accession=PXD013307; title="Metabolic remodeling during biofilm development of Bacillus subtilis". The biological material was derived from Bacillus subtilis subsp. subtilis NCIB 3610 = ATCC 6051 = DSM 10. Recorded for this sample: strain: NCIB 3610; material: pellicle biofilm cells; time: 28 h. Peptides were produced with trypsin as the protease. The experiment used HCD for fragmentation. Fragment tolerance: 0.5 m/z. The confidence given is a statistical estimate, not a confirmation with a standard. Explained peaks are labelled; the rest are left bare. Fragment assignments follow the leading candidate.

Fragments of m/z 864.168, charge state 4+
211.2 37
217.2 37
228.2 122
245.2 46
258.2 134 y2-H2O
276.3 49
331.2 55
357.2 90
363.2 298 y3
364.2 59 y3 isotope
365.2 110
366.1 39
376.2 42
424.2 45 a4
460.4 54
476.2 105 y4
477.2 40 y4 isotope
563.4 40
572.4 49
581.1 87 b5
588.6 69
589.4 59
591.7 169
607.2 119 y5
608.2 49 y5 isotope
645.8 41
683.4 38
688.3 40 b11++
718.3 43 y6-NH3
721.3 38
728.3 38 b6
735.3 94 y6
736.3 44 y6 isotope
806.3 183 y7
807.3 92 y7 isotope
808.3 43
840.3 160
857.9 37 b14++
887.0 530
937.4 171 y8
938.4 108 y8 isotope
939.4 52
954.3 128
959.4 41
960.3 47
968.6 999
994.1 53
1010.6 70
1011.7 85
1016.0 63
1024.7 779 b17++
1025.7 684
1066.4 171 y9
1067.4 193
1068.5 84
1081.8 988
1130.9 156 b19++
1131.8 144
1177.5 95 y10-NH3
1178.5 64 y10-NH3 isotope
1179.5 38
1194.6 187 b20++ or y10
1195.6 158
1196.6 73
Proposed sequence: ISNHEFSIC[Carbamidomethyl]MRPNQGYLIVQEMAQMLSEK
Chance of being right: 0.98
Monoisotopic mass: 3452.6349 Da; Intensity explained: 36%; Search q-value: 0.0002; Protein match: Cyclo(L-leucyl-L-leucyl) synthase (yvmC, O34351); Position in protein: 214-242; Species: Bacillus subtilis; Order not shown by the fragments: I1-E5, S7-R11, P12-Q14, G15-L17, I18-V19, S27-K29